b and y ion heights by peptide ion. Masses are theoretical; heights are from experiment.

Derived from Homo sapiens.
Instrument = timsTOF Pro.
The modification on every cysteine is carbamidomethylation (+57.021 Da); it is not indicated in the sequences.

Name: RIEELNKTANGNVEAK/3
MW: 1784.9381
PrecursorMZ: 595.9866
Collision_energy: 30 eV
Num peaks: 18
218.150 289 y2
270.192 467 b2
366.188 999 y7²⁺
446.261 539 y4
492.777 513 b8²⁺
516.278 145 y10²⁺
528.278 592 b4
528.296 177 b9²⁺
560.304 309 y5
617.325 375 y6
641.362 473 b5
670.849 408 b12²⁺
731.368 717 y7
755.405 348 b6
802.405 598 y8
883.500 375 b7
903.453 657 y9
1031.548 158 y10

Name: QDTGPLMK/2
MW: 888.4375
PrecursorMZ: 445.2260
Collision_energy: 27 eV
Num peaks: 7
278.153 660 y2
391.237 427 y3
402.162 201 b4
488.290 443 y4
545.312 999 y5
646.359 379 y6
761.386 230 y7

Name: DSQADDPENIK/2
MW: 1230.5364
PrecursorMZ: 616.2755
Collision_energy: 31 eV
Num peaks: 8
331.125 343 b3
402.162 515 b4
503.282 562 y4
600.335 999 y5
632.216 289 b6
715.362 406 y6
830.389 539 y7
901.426 507 y8

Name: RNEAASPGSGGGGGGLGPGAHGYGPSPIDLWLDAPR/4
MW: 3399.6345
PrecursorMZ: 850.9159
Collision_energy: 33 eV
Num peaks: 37
271.151 618 b2
343.209 518 y3
400.194 323 b3
458.236 597 y4
471.231 719 b4
492.728 899 b11²⁺
521.239 554 b12²⁺
542.268 568 b5
549.750 424 b13²⁺
571.320 582 y5
578.260 525 b14²⁺
598.327 762 y10²⁺
606.771 546 b15²⁺
629.300 999 b6
663.313 733 b16²⁺
690.370 309 y12²⁺
691.824 776 b17²⁺
726.353 295 b7
757.399 158 y6
768.861 367 b19²⁺
783.374 201 b8
870.406 395 b9
870.483 65 y7
927.428 345 b10
982.952 417 b23²⁺
984.449 417 b11
985.510 402 y8
1010.008 503 y19²⁺
1038.519 546 y20²⁺
1041.471 568 b12
1103.505 791 b26²⁺
1152.082 388 y23²⁺
1180.593 776 y24²⁺
1208.573 309 b28²⁺
1212.535 359 b15
1266.125 388 y27²⁺
1322.629 65 b30²⁺

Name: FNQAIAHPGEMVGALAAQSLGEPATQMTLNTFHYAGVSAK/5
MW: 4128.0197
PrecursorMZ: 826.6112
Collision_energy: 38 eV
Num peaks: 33
262.119 660 b2
305.182 677 y3
348.190 838 y7²⁺
390.177 271 b3
440.227 559 b8²⁺
461.214 914 b4
461.272 796 y5
532.309 821 y6
533.259 948 b10²⁺
597.799 466 y11²⁺
645.336 626 b6
654.341 999 y12²⁺
676.824 626 b13²⁺
695.372 508 y7
712.343 474 b14²⁺
768.885 398 b15²⁺
770.385 626 y14²⁺
782.394 567 b7
804.404 525 b16²⁺
832.431 423 y8
834.414 347 y15²⁺
839.922 567 b17²⁺
936.469 804 b9
947.467 830 b19²⁺
968.983 517 y18²⁺
979.500 313 y9
1033.504 440 y19²⁺
1062.015 618 y20²⁺
1080.547 364 y10
1194.590 347 y11
1231.610 76 b25²⁺
1307.674 584 y12
1423.679 85 b14

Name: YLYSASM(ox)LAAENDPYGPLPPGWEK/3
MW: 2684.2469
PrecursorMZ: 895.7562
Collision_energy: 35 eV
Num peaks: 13
440.218 287 b3
462.253 561 y8²⁺
519.256 410 y4
616.309 226 y5
620.822 561 y11²⁺
713.362 999 y6
799.878 445 y14²⁺
835.396 431 y15²⁺
923.499 68 y8
945.439 691 b8
980.520 315 y9
1087.513 335 b10
1216.555 280 b11